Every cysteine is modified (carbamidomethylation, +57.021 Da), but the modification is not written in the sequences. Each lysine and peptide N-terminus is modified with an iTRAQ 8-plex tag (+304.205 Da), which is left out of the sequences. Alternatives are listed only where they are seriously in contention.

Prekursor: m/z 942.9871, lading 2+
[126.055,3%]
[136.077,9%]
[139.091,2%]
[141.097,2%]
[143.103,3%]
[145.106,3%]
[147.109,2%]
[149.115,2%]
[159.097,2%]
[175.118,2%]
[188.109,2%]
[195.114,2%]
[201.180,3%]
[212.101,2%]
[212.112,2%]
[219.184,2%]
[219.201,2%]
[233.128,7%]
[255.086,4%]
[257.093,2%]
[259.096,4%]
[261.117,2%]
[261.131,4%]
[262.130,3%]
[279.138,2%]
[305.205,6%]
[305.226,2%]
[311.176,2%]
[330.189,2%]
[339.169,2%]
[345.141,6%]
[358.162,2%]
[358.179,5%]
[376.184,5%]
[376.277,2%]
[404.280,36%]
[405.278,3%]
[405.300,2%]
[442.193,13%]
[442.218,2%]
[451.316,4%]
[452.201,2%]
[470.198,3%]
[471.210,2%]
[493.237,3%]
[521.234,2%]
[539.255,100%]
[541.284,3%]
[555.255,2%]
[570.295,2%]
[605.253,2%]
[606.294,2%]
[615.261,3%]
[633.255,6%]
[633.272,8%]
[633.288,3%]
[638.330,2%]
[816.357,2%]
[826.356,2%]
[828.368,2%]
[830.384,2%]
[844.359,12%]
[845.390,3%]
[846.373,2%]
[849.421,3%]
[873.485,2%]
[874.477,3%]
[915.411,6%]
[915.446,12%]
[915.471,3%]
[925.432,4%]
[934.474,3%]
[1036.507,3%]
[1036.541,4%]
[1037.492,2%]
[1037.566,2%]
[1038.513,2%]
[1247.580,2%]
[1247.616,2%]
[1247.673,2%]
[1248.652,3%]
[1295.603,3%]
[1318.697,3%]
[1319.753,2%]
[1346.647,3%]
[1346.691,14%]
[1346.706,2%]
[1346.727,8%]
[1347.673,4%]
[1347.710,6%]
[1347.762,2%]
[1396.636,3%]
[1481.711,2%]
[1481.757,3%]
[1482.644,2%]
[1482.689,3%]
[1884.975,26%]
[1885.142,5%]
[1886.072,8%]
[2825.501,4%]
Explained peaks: 345.14 = y2, 442.19 = y3, 539.26 = y4, 638.33 = y5, 849.42 = y7, 404.28 = b1, 873.49 = b6, 1036.54 = b7, 1247.62 = b9, 1346.71 = b10, 934.47 = parent-NH3(2+), 633.27 = int PPGSMY, 136.08 = Y immonium
Best candidate: VPPGSMYPNVPPYY - confident
Formula: C83[13C]7H129N18[15N]O23S | Observed mass: 1883.960 Da | Residues the ladder does not order: P2-M6, P8-N9

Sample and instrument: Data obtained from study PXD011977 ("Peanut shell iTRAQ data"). The biological source of the sample is Arachis hypogaea. Recorded for this sample: run type: fraction series; material: shell; extract: high-pH reversed-phase peptide fraction; itraq channels: mixed treatment conditions. Digestion: trypsin. Instrument = TripleTOF 5600.